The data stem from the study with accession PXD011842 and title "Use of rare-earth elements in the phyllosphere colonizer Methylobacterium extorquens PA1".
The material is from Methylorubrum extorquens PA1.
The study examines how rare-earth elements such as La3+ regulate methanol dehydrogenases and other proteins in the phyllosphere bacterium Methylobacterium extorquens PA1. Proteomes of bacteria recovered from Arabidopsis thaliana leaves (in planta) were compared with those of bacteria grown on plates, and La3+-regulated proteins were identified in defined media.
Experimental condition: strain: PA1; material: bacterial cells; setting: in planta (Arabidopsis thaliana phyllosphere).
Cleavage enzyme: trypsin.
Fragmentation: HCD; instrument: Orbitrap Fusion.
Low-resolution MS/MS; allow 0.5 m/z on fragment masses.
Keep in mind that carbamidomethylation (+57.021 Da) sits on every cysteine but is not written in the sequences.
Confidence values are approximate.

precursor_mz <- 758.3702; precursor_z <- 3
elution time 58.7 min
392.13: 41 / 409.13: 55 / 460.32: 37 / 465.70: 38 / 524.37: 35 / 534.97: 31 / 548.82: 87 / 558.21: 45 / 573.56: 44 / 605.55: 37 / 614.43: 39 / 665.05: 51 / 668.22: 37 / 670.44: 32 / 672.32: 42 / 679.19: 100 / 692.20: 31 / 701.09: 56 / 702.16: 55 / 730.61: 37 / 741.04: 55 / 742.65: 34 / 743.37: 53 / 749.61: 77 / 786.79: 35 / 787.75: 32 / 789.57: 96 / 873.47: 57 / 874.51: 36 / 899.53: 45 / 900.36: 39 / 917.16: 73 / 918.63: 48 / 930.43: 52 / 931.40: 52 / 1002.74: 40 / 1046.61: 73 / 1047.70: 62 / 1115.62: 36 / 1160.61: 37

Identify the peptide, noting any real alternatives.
{"RHDPYGFGPSLEQSEIDGLR": "99%"}

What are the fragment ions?
m/z 409.13: b3
m/z 460.32: y4
m/z 558.21: b10++
m/z 573.56: y5
m/z 605.55: b16+++ or b11-H2O++
m/z 614.43: b11++
m/z 672.32: y12++
m/z 679.19: b12++
m/z 701.09: y13++
m/z 786.79: b14++
m/z 789.57: y7
m/z 873.47: b7
m/z 874.51: b7 isotope
m/z 930.43: b8
m/z 1046.61: y9
m/z 1047.70: y9 isotope

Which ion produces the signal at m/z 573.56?
m/z 573.56 is due to y5, that is, the last 5 residues (IDGLR), charge 1+.

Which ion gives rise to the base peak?
m/z 679.19, ion b12++, the first 12 residues (RHDPYGFGPSLE), charge 2+.

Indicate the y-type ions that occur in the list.
y4, y5, y7, y9, y12 and y13.

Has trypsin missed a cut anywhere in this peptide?
Yes, 1: after R1.